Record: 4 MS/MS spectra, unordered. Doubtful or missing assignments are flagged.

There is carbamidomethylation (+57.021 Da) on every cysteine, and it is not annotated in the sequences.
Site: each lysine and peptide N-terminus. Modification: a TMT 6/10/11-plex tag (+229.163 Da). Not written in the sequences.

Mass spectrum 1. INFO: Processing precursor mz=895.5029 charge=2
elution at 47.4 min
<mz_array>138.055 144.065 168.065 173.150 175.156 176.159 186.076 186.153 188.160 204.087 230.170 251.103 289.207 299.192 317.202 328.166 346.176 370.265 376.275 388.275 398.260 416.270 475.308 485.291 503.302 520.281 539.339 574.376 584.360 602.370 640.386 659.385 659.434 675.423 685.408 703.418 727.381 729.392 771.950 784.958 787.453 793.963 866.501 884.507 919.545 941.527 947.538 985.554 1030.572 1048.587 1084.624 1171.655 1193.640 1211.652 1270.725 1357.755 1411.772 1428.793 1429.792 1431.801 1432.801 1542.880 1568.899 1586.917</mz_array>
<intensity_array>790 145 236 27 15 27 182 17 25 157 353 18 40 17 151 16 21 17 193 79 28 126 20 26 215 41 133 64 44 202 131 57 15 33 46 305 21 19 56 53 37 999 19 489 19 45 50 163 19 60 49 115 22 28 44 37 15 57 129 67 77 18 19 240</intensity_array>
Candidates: {"SVSVTPFTYK plus O-linked sugar of composition HexNAc1 (+203.079 Da), site not determined": "probable, 90%"}
Interpreted peaks: 376.275 = y1; 539.339 = y2; 640.386 = y3; 787.453 = y4; 884.507 = y5; 985.554 = y6; 1084.624 = y7; 1171.655 = y8; 1270.725 = y9; 317.202 = b1; 416.270 = b2; 503.302 = b3; 602.370 = b4; 703.418 = b5; 947.538 = b7; 1048.587 = b8; 1211.652 = b9; 866.501 = y5-H2O; 398.260 = b2-H2O; 485.291 = b3-H2O; 584.360 = b4-H2O; 685.408 = b5-H2O; 1030.572 = b8-H2O; 1193.640 = b9-H2O; 289.207 = a1; 388.275 = a2; 475.308 = a3; 574.376 = a4; 675.423 = a5; 919.545 = a7; 138.055 = oxonium HexNAc fragment; 144.065 = oxonium HexNAc fragment; 168.065 = oxonium HexNAc-2H2O; 186.076 = oxonium HexNAc-H2O; 204.087 = oxonium HexNAc; 793.963 = Y0 2+; 1586.917 = Y0; 328.166 = internal TPF-H2O; 346.176 = internal TPF; 230.170 = intact tag

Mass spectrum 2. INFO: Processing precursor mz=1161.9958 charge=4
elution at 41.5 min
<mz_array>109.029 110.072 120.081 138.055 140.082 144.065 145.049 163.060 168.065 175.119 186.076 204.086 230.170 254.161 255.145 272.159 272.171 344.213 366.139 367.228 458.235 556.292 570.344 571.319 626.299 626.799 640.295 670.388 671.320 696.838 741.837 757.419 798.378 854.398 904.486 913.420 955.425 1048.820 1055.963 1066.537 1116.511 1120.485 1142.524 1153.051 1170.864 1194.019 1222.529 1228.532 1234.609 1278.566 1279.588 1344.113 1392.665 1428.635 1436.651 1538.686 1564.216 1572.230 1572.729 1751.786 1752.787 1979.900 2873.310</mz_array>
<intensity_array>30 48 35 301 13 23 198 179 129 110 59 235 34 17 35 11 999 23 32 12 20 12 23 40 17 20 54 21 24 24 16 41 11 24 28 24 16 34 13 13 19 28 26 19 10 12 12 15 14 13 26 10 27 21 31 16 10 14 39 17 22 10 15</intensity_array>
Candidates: no reliable match

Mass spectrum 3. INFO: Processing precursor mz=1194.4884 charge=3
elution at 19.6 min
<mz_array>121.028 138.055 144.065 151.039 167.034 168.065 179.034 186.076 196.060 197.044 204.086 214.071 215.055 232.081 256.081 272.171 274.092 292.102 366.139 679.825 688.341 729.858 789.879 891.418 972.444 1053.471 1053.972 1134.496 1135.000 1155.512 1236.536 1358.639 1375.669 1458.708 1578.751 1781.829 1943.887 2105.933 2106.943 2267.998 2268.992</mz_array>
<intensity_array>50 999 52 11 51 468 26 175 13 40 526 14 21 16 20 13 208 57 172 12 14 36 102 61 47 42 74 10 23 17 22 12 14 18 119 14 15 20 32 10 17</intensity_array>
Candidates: not identified

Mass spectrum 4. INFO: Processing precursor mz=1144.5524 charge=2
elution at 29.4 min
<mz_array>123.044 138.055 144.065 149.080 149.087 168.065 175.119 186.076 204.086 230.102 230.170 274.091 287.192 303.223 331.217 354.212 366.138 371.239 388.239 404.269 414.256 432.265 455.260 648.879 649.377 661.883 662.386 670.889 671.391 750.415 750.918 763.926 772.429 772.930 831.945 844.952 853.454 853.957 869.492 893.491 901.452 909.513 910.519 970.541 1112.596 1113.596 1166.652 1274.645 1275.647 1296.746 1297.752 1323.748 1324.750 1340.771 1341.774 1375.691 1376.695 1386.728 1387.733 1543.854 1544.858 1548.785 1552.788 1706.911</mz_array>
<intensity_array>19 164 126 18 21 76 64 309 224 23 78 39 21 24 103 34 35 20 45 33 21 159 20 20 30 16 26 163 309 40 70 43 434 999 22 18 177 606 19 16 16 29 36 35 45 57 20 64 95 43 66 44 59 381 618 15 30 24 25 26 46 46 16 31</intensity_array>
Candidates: {"TTPPTAATPVR + O-linked sugar of composition HexNAc1Hex1NeuAc2 (+947.323 Da) (site open)": "probable, 90%"}
Interpreted peaks: 175.119 = y1; 371.239 = y3; 909.513 = y9; 455.260 = y9 2+; 331.217 = b1; 432.265 = b2; 869.492 = b7; 970.541 = b8; 1166.652 = b10; 354.212 = y3-NH3; 414.256 = b2-H2O; 303.223 = a1; 404.269 = a2; 138.055 = oxonium HexNAc fragment; 144.065 = oxonium HexNAc fragment; 168.065 = oxonium HexNAc-2H2O; 186.076 = oxonium HexNAc-H2O; 204.086 = oxonium HexNAc; 274.091 = oxonium NeuAc-H2O; 366.138 = oxonium HexHexNAc; 670.889 = Y0 2+; 772.429 = Y1 2+; 1340.771 = Y0; 1543.854 = Y1; 230.170 = intact tag; 1341.774 = Y0 iso1; 1544.858 = Y1 iso1

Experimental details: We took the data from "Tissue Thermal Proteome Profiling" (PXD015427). The sample was obtained from Rattus norvegicus. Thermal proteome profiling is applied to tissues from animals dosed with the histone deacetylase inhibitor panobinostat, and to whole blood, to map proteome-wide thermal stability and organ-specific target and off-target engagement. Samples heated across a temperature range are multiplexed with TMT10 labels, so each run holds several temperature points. Proteins were digested with trypsin. MS2 spectra: HCD, acquired on Q Exactive.